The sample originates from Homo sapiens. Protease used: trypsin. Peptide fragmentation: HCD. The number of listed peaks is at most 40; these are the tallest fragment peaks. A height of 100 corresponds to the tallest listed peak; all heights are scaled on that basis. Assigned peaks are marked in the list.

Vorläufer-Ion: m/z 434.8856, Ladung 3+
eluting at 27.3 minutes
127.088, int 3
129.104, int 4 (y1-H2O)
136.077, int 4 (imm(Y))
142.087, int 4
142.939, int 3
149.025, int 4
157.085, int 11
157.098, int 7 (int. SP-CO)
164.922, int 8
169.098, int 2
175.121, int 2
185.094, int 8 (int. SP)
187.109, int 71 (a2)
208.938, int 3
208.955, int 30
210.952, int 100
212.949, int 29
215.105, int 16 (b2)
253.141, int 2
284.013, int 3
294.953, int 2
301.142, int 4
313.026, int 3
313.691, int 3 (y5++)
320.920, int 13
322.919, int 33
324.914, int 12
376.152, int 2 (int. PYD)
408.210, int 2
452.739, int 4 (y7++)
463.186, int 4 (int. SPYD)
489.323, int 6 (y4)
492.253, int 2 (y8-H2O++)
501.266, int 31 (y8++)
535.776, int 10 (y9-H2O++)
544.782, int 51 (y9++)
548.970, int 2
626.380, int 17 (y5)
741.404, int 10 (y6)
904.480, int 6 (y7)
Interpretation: DVSPYDHSRVK (prob. 90%)
Precursor mass error: -1.1 ppm
Share of listed intensity explained: 48%
Bond coverage: 6 of 10
Protein: Tyrosine-protein phosphatase non-receptor type 2 (PTPN2, P17706)
Position in protein: 50-60
Species: Homo sapiens
Order taken from the database: D1-V2, S8-K11